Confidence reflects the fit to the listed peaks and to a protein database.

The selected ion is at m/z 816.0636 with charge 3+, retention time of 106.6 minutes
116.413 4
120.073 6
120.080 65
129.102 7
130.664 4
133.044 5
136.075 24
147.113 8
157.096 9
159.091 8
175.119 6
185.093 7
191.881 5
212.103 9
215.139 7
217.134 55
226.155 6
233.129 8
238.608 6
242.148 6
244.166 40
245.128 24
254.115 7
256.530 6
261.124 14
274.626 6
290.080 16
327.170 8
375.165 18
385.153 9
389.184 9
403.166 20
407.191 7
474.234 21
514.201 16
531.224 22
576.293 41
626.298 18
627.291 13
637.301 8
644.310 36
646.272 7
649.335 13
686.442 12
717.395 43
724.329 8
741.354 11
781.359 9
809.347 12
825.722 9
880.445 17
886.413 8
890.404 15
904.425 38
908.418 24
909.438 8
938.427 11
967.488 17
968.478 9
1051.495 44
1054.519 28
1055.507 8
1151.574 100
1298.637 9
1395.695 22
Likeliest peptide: QIC(cam)ELPYFPFPSSYPNYVPK (very high)
Theoretical neutral mass: 2445.1715 Da | Precursor mass error: -1.0 ppm | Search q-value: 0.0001 | From protein: indole-3-pyruvate monooxygenase (KIW84_031067, A0A9D5AZU3) | Protein positions: 69-88 | Taxon: Pisum sativum | Neutral mass: 2445.169 Da | Order not fixed by the main ion series: Q1-I2, C3-E4, P15-V18
Matched peaks: 120.080 is F immonium, 129.102 is y1-H2O, 133.044 is C(cam) immonium, 136.075 is Y immonium, 147.113 is y1, 157.096 is internal-PS-CO, 185.093 is internal-PS, 212.103 is internal-PN, 217.134 is internal-FP-CO, 226.155 is y2-H2O, 233.129 is internal-PY-CO, 242.148 is b2, 244.166 is y2, 245.128 is internal-FP, 261.124 is internal-PY, 290.080 is internal-C(cam)E, 375.165 is internal-YPN, 385.153 is b3-NH3, 403.166 is internal-IC(cam)E, 474.234 is internal-PNYV, 514.201 is b4-NH3, 531.224 is b4, 576.293 is y10²⁺, 626.298 is b5-H2O, 644.310 is b5, 717.395 is y6, 724.329 is b6-NH3, 741.354 is b6, 880.445 is y7, 886.413 is b7-H2O, 904.425 is b7, 967.488 is y8, 1051.495 is b8, 1054.519 is y9, 1151.574 is y10, 1298.637 is y11, 1395.695 is y12

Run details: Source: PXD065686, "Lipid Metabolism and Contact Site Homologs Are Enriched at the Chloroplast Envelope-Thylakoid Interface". The sample was prepared from Lathyrus oleraceus. Conditions of this sample: material: chloroplast membrane fraction; extract: sucrose gradient membrane fraction, in-gel tryptic digest. The peptides result from digestion with trypsin. Measured on Orbitrap Eclipse.